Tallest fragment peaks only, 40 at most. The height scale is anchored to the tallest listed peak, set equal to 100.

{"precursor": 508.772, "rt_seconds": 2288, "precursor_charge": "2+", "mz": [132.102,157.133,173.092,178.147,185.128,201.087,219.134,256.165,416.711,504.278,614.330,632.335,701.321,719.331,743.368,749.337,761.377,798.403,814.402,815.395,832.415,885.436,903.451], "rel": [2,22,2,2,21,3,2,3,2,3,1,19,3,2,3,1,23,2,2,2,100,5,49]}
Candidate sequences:
  LAAEQRESL [0.99]
Modifications: none
Elemental formula: C42H73N13O16
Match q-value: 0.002
Protein: Importin-4 (IPO4, Q8TEX9)
Location: 72-80
Residues the ladder does not order: R6-E7
Fragment annotation:
* 132.102 = y1
* 219.134 = y2
* 504.278 = y4
* 632.335 = y5
* 761.377 = y6
* 832.415 = y7
* 416.711 = y7²⁺
* 903.451 = y8
* 185.128 = b2
* 256.165 = b3
* 798.403 = b7
* 885.436 = b8
* 614.330 = y5-H2O
* 743.368 = y6-H2O
* 814.402 = y7-H2O
* 815.395 = y7-NH3
* 157.133 = a2
* 173.092 = int AE-CO
* 201.087 = int AE

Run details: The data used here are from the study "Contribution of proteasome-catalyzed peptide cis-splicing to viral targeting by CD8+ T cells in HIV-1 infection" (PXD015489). The analysed material came from Homo sapiens. The peptides went into the measurement without being digested by a protease. These spectra were measured on Orbitrap Fusion Lumos.